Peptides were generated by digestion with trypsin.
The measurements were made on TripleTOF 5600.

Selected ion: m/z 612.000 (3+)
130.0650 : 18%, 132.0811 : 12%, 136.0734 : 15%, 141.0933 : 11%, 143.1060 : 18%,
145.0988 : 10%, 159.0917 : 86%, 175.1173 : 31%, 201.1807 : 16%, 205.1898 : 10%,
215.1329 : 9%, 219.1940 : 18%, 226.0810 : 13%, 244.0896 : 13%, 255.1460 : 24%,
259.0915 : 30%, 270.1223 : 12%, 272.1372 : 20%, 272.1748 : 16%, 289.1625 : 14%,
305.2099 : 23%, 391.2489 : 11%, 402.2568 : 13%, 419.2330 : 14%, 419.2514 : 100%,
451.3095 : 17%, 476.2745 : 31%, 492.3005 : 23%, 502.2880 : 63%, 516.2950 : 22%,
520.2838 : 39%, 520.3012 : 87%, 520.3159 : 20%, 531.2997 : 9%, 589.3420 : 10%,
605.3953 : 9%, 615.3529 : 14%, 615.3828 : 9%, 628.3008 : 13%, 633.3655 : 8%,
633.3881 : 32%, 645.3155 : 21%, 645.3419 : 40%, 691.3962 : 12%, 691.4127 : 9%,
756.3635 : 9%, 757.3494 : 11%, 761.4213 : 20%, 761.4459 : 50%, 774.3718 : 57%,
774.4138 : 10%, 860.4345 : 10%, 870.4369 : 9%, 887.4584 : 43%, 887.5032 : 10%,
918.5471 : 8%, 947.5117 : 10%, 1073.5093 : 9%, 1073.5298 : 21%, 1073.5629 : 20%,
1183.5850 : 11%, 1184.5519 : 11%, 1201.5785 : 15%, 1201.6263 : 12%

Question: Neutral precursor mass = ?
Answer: 1832.978 Da, the result of (m/z minus 1.00728) times 3.

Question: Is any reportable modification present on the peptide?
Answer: Yes; an iTRAQ 8-plex tag on the N-terminus.

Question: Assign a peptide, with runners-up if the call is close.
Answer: {"(+304.21)-NTIQWLENELNR": "90%"}

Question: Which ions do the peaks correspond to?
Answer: 159.0917 [immonium W], 175.1173 [y_1], 226.0810 [int(EN-H2O)], 244.0896 [int(EN)], 272.1372 [y_2-NH3], 289.1625 [y_2], 305.2099 [tag ion], 419.2514 [b_1], 492.3005 [a_2], 502.2880 [b_2-H2O], 520.3012 [b_2], 605.3953 [a_3], 615.3828 [b_3-H2O], 628.3008 [y_5-NH3], 633.3881 [b_3], 645.3419 [y_5], 756.3635 [y_6-H2O], 757.3494 [y_6-NH3], 761.4459 [b_4], 774.3718 [y_6], 870.4369 [y_7-NH3], 887.4584 [y_7], 947.5117 [b_5], 1073.5298 [y_8], 1183.5850 [y_9-H2O], 1184.5519 [y_9-NH3], 1201.5785 [y_9]